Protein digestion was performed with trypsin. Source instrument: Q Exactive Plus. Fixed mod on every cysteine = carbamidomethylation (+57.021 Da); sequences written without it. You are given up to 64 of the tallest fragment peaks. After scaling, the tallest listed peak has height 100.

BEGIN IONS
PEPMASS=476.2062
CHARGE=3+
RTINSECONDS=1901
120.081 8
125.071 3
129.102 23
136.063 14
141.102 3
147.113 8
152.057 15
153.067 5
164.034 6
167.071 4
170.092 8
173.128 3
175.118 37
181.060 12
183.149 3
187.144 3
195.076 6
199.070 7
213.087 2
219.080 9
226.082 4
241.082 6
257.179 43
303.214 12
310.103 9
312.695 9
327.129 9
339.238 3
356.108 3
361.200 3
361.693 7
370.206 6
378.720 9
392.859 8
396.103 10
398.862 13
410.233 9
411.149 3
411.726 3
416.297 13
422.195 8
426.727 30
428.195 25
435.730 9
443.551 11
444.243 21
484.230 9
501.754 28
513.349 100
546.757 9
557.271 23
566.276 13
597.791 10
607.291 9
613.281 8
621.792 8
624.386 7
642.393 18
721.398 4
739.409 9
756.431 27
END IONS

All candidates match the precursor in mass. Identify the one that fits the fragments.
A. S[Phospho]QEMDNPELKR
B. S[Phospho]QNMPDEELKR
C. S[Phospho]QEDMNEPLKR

Candidate C. Matched b and y fragment ions: 8 for A, 4 for B and 11 for C.

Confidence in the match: 0.99
Marked peaks:
175.118  y1
257.179  y4(2+)
303.214  y2
312.695  y5-H2O(2+)
327.129  b3-H3PO4
339.238  int. PLK
370.206  y6-NH3(2+)
378.720  y6(2+)
416.297  y3
435.730  y7-NH3(2+)
443.551  p-H3PO4(3+)
444.243  y7(2+)
501.754  y8(2+)
513.349  y4
557.271  y9-H2O(2+)
566.276  y9(2+)
621.792  y10-NH3(2+)
624.386  y5-H2O
642.393  y5
739.409  y6-NH3
756.431  y6